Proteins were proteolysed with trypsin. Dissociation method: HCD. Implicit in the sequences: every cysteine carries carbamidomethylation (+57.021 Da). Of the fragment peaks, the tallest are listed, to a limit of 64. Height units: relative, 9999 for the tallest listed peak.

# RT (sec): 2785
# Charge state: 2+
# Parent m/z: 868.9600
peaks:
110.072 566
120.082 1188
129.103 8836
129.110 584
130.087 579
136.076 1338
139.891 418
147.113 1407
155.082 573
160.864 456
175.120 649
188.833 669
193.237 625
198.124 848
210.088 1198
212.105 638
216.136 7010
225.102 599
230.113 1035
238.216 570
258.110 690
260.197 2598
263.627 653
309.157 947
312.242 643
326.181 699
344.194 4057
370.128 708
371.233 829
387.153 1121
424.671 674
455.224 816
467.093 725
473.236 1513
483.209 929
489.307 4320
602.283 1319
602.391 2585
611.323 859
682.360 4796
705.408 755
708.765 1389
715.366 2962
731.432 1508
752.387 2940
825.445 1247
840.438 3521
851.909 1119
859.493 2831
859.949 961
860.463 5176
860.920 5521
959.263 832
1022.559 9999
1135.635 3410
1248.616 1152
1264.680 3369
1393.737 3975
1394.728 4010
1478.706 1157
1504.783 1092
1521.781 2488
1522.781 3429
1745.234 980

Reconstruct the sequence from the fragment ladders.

The precursor has m/z 868.9600 and charge 2+, which gives a neutral mass of 1735.905 Da.

y ions, from the C-terminus, starting at water plus a proton (19.018):
y1 147.113: +128.095 = K
y2 260.197: +113.084 = L/I
y4 489.307: +229.110 = a gap that may be Q + T (this step gives no order)
y5 602.391: +113.084 = L/I
y6 731.432: +129.041 = E
y7 859.493: +128.061 = Q
y8 1022.559: +163.066 = Y
y9 1135.635: +113.076 = L/I
y10 1264.680: +129.045 = E
y11 1393.737: +129.057 = possibly E
y12 1521.781: +128.044 = Q
From: last y ion; to: whole peptide (MH+); difference: 215.13 = a gap that may be K + S (this step gives no order)

b ladder from the N-terminus, baseline proton = 1.007:
b2 216.136: +215.129 = a gap that may be K + S (this step gives no order)
b3 344.194: +128.058 = Q
b4 473.236: +129.042 = possibly E
b5 602.283: +129.047 = E
b6 715.366: +113.083 = L/I
b? 1248.616: +533.250 = an unresolved gap

Sequence with mass gaps: <gap 215.129>Q<gap 129.042>ELYQEL<gap 229.110>LK. Mass does not tell L from I, so L stands for either.

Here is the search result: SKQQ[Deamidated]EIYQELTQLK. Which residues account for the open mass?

SK weighs 215.127, for the gap of 215.129.
Q[Deamidated] weighs 129.043, for the gap of 129.042.
TQ weighs 229.106, for the gap of 229.110.
The peptide's calculated mass is 1735.899 Da.

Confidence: very strong
Explained peaks: {"129.103": "y1-H2O", "130.087": "y1-NH3", "136.076": "imm(Y)", "147.113": "y1", "198.124": "b2-H2O", "212.105": "TQ-H2O internal", "216.136": "b2", "230.113": "TQ internal", "258.110": "QQ[Deamidated] internal", "260.197": "y2", "326.181": "b3-H2O", "344.194": "b3", "371.233": "y3-NH3", "387.153": "QQ[Deamidated]E internal", "455.224": "b4-H2O", "473.236": "b4", "489.307": "y4", "602.283": "b5", "602.391": "y5", "715.366": "b6", "731.432": "y6", "752.387": "y12-H2O++", "825.445": "y13++", "859.493": "y7", "859.949": "precursor-H2O++", "1022.559": "y8", "1135.635": "y9", "1248.616": "b10", "1264.680": "y10", "1393.737": "y11", "1394.728": "y11 isotope", "1521.781": "y12", "1522.781": "y12 isotope"}